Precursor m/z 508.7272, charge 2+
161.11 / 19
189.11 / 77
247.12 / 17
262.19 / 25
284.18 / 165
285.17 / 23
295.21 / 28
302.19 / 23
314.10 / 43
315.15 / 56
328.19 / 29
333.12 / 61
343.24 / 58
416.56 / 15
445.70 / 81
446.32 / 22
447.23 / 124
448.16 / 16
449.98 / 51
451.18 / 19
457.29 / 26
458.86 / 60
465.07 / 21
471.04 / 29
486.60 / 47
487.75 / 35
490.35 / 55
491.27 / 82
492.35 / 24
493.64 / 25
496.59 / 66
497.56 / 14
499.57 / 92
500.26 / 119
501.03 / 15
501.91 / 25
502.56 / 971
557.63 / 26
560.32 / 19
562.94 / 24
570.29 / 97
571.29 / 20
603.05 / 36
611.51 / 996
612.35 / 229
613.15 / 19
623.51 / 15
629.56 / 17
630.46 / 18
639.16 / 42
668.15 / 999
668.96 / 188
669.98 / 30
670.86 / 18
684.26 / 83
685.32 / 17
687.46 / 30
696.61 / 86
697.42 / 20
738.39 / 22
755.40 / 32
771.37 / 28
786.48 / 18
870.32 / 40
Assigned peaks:
m/z 262.19: y2 +DQ
m/z 333.12: y3 +A
m/z 447.23: y4 +N
m/z 771.37: y7 +PNL
m/z 343.24: b3 +NMP
m/z 457.29: b4 +N
m/z 570.29: b5 +L
m/z 684.26: b6 +N
m/z 755.40: b7 +A
m/z 870.32: b8 +D
m/z 738.39: b7-17
m/z 499.57: prec-18^2
m/z 448.16: y4 iso1
m/z 571.29: b5 iso1
m/z 685.32: b6 iso1
Suggested sequence: NMPNLNADQ (confidence 0.90)
Modified residues: none
Theoretical neutral mass: 1015.4393 Da
Error: +0.5 ppm
Intensity explained: 13%
Backbone bonds with an ion: 7 of 8
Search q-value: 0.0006
Source protein: Immunoglobulin G-binding protein A (spa, P38507)
Location: 52-60
Taxon: Staphylococcus aureus
Measured neutral mass: 1015.440 Da
Peptide ends: one end was not made by the enzyme
Residues whose order the peaks leave open: N1-M2

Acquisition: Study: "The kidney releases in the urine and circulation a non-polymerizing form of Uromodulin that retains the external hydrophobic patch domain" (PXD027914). Sample source (organism): Homo sapiens. Conditions of this sample: method: Orbitrap Fusion Lumos, chymotrypsin digest, CID. Digest: chymotrypsin. Fragmentation technique: CID. Fragment m/z values are accurate only to about 0.5.